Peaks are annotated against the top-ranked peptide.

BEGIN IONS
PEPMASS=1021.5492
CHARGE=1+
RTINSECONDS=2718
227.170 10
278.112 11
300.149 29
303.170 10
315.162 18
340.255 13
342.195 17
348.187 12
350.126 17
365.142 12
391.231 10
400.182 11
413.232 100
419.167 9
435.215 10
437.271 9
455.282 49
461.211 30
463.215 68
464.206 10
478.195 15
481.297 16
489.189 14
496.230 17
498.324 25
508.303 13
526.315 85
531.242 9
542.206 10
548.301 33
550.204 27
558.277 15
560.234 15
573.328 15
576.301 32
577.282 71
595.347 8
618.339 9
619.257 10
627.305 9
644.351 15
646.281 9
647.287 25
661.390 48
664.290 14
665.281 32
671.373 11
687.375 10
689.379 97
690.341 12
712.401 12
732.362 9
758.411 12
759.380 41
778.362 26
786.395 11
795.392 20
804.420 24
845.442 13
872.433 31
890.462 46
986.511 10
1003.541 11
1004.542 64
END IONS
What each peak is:
- 496.23: y4
- 795.39: y7
- 227.17: b2
- 340.26: b3
- 455.28: b4
- 526.32: b5
- 689.38: b6
- 890.46: b8
- 315.16: y3-H2O
- 664.29: y6-H2O
- 665.28: y6-NH3
- 778.36: y7-NH3
- 437.27: b4-H2O
- 508.30: b5-H2O
- 671.37: b6-H2O
- 786.40: b7-NH3
- 872.43: b8-H2O
- 498.32: a5
- 661.39: a6
- 1003.54: precursor-H2O
- 1004.54: precursor-NH3
- 300.15: internal IDA
- 342.20: internal IID
- 350.13: internal DAY
- 365.14: internal YNS
- 413.23: internal IIDA
- 463.22: internal IDAY
Suggested sequence: LIIDAYNSL
Conf.: secure, 99%
Calculated monoisotopic mass: 1020.5492 Da; Precursor mass error: -7.1 ppm; Explained intensity: 59%; From protein: Integrin beta-1 (ITGB1, P05556); Measured neutral mass: 1020.542 Da

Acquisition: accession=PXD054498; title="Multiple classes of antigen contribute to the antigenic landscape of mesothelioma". Organism: Homo sapiens. Recorded for this sample: material: pleural effusion cells; clinical group: epithelioid malignant pleural mesothelioma; extract: HLA class I peptides (W6/32 immunoprecipitation). The peptides were not produced by a protease digestion step. Tandem mass spectra were obtained on Bruker Daltonics timsTOF series.